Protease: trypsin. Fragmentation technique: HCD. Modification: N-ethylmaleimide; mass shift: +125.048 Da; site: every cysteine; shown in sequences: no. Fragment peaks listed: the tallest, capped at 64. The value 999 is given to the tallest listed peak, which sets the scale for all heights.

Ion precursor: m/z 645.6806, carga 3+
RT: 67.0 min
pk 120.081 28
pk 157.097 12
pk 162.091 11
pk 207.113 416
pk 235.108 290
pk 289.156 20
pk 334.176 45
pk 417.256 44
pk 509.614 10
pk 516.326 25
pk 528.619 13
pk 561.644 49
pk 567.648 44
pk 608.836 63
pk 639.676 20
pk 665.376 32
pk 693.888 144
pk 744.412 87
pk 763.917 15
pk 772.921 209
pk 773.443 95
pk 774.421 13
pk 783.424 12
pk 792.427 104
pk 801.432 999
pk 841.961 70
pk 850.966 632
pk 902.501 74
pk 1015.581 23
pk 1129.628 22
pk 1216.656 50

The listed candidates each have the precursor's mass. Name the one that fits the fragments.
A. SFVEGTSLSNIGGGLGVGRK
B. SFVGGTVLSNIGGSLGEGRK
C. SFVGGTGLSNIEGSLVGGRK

Candidate C: SFVGGTGLSNIEGSLVGGRK. b and y ion matches: 5 for A, 7 for B and 15 for C.

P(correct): 0.99
Fragment assignments:
- 120.081: immonium F
- 157.097: int(VG)
- 207.113: a2
- 235.108: b2
- 334.176: b3
- 417.256: y4
- 516.326: y5
- 567.648: y18+++
- 608.836: y12++
- 639.676: precursor-H2O+++
- 665.376: y13++
- 693.888: y14++
- 744.412: y15++
- 763.917: y16-H2O++
- 772.921: y16++
- 792.427: y17-H2O++
- 801.432: y17++
- 841.961: y18-H2O++
- 850.966: y18++
- 902.501: y9
- 1015.581: y10
- 1129.628: y11
- 1216.656: y12